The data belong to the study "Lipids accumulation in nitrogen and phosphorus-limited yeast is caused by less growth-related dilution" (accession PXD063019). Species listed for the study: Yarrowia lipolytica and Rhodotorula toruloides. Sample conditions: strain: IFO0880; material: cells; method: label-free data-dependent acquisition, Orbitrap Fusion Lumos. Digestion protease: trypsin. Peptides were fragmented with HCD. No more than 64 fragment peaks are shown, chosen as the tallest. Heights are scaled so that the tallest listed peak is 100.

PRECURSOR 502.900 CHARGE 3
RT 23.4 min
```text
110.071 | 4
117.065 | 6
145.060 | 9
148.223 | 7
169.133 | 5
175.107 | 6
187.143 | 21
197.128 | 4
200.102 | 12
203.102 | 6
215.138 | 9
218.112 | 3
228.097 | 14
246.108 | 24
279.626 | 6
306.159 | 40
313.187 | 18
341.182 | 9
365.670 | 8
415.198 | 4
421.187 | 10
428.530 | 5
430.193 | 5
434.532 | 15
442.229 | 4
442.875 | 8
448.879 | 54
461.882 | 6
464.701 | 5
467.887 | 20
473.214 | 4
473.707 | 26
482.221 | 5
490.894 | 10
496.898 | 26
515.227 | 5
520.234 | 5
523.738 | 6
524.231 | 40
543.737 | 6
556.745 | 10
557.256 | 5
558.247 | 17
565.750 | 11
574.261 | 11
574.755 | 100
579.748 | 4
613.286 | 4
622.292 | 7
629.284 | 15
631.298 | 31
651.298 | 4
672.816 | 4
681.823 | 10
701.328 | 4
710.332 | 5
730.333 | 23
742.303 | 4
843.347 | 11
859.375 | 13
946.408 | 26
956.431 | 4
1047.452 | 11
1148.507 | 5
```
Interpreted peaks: 306.159 [y2] | 421.187 [y3] | 558.247 [y4] | 279.626 [y4²⁺] | 629.284 [y5] | 730.333 [y6] | 365.670 [y6²⁺] | 859.375 [y7] | 430.193 [y7²⁺] | 946.408 [y8] | 473.707 [y8²⁺] | 1047.452 [y9] | 524.231 [y9²⁺] | 1148.507 [y10] | 574.755 [y10²⁺] | 631.298 [y11²⁺] | 681.823 [y12²⁺] | 710.332 [y13²⁺] | 145.060 [b2] | 246.108 [b3] | 464.701 [y8-H2O²⁺] | 515.227 [y9-H2O²⁺] | 565.750 [y10-H2O²⁺] | 622.292 [y11-H2O²⁺] | 672.816 [y12-H2O²⁺] | 701.328 [y13-H2O²⁺] | 228.097 [b3-H2O] | 341.182 [b4-H2O] | 442.229 [b5-H2O] | 117.065 [a2] | 218.112 [a3] | 496.898 [prec-H2O³⁺] | 175.107 [int(TT-CO)] | 187.143 [int(TL-CO)] | 197.128 [int(TL-H2O)] | 203.102 [int(TT)] | 215.138 [int(TL)] | 110.071 [Imm-H]
Putative peptide: SGTLTTSETAHN(+0.98)MR [0.99]
Molecular formula: C59H99N19O25S; Calculated monoisotopic mass: 1505.6780 Da; Intensity explained: 70%; Bond coverage: 12 of 13; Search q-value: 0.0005